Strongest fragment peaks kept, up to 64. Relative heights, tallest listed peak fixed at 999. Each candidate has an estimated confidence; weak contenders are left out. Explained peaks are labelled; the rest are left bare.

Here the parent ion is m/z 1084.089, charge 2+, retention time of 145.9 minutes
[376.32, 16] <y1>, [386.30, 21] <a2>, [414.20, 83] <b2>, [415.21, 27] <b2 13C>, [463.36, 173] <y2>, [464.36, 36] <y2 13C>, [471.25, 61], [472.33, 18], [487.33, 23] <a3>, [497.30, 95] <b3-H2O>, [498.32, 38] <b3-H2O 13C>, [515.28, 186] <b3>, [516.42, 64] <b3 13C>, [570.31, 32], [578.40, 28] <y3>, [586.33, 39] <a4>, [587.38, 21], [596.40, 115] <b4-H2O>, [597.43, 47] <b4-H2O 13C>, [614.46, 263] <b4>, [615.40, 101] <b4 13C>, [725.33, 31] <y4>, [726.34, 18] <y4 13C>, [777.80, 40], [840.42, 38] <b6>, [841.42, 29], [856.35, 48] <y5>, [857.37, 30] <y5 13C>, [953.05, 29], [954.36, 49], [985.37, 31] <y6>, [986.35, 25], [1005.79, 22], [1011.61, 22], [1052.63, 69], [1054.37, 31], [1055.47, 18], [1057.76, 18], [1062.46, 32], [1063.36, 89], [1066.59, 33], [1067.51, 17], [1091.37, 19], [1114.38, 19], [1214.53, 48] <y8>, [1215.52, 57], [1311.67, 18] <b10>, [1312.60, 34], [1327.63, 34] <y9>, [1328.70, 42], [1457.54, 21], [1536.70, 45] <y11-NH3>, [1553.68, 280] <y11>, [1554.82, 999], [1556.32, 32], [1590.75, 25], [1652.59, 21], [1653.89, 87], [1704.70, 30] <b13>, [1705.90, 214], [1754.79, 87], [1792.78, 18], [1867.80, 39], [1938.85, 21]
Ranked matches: {"[+229.1629]-ALTVPELTQQ[+0.9840]MFDSK[+229.1629]": 0.90, "[+229.1629]-ALTVPELTQ[+0.9840]QMFDSK[+229.1629]": 0.05}
Same sequence; the site is what is uncertain.
Mods: a TMT 6/10/11-plex tag on the N-terminus, deamidation on Q10 and a TMT 6/10/11-plex tag on K15
Chemical formula: C91[13C]8H161N19[15N]2O30S
Monoisotopic mass: 2166.1648 Da
Intensity explained: 46%
Residues the ladder does not order: A1-L2, P5-E6, T8-Q9

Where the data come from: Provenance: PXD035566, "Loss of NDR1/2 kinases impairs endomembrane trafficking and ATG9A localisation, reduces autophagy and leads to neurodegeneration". Origin (species): Mus musculus. The sample: strain: C57BL/6J background; material: hippocampus; time: postnatal day 20; extract: total proteome (phospho-enrichment flow-through), high-pH reversed-phase fraction; tmt mix: 5 control and 5 Ndr1/2 double knockout hippocampi; fraction: high-pH fraction 4. Proteins were cut into peptides with trypsin. Acquired on Orbitrap Eclipse with CID. Expect fragment mass errors of up to 0.5 m/z.